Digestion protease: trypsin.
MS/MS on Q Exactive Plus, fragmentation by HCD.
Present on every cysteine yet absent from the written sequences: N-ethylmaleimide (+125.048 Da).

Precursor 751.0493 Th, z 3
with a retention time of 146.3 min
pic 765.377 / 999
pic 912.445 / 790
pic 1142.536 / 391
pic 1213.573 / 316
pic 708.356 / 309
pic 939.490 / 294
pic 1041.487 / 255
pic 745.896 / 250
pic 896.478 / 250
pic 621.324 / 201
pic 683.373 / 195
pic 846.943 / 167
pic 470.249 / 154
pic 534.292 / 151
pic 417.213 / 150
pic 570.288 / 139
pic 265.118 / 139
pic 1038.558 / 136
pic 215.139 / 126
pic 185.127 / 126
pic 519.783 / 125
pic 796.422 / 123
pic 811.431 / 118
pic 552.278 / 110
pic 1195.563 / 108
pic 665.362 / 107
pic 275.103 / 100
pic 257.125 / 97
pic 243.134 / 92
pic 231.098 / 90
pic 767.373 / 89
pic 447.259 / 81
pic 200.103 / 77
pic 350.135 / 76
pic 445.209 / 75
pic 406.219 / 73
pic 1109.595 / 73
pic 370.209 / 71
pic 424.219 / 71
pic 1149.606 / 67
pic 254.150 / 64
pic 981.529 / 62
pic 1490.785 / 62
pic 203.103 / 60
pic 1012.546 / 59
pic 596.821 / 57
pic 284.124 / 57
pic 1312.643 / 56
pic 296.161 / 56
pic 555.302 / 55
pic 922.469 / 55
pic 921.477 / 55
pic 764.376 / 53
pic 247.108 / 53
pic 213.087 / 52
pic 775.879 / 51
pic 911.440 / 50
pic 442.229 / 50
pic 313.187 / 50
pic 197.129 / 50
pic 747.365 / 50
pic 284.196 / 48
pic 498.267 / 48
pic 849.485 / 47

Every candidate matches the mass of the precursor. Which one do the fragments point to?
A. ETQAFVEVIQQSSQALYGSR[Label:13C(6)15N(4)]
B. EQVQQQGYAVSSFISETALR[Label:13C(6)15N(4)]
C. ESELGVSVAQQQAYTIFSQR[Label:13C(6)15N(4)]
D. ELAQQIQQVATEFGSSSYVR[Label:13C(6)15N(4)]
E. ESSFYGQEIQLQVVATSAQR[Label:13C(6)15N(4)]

Answer: D

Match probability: 99%
Peak labels:
765.377	y7
912.445	y8
1142.536	y10
1213.573	y11
708.356	y6
939.490	b8
1041.487	y9
621.324	y5
683.373	b6
534.292	y4
570.288	b5
1038.558	b9
215.139	a2
185.127	y1
811.431	b7
552.278	b5-H2O
1195.563	y11-H2O
665.362	b6-H2O
257.125	internal QQ
243.134	b2
231.098	internal TE
447.259	y3
200.103	internal AQ
1109.595	b10
370.209	internal QQI
424.219	b4-H2O
203.103	internal TE-CO
1312.643	y12
296.161	b3-H2O
922.469	b8-NH3
921.477	b8-H2O
213.087	internal TE-H2O
775.879	y14-H2O++
442.229	b4
313.187	internal LAQ
747.365	y7-H2O
284.196	y2
498.267	internal QQIQ